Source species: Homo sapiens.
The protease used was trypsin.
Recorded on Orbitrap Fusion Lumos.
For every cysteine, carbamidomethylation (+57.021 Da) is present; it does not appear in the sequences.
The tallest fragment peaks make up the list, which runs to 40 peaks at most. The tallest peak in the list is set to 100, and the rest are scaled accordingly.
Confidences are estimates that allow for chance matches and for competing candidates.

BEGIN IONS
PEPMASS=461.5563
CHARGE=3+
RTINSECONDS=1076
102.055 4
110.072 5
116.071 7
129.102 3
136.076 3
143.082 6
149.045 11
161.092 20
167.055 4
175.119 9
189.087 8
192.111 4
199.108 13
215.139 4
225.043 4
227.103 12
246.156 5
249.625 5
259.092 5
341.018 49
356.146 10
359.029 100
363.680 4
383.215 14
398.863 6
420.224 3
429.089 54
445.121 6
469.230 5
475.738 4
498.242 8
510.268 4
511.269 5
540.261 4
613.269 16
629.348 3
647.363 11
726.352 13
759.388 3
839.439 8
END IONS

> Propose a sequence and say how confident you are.
TSPEELLN[+0.9840]DHAR, probability 99%

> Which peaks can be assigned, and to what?
m/z 175.119: y1
m/z 246.156: y2
m/z 383.215: y3
m/z 192.111: y3^2
m/z 498.242: y4
m/z 249.625: y4^2
m/z 613.269: y5
m/z 726.352: y6
m/z 363.680: y6^2
m/z 839.439: y7
m/z 420.224: y7^2
m/z 398.863: y10^3
m/z 189.087: b2
m/z 475.738: y8-H2O^2
m/z 540.261: y9-H2O^2
m/z 161.092: a2
m/z 356.146: internal PEE
m/z 469.230: internal PEEL
m/z 102.055: E immonium
m/z 110.072: H immonium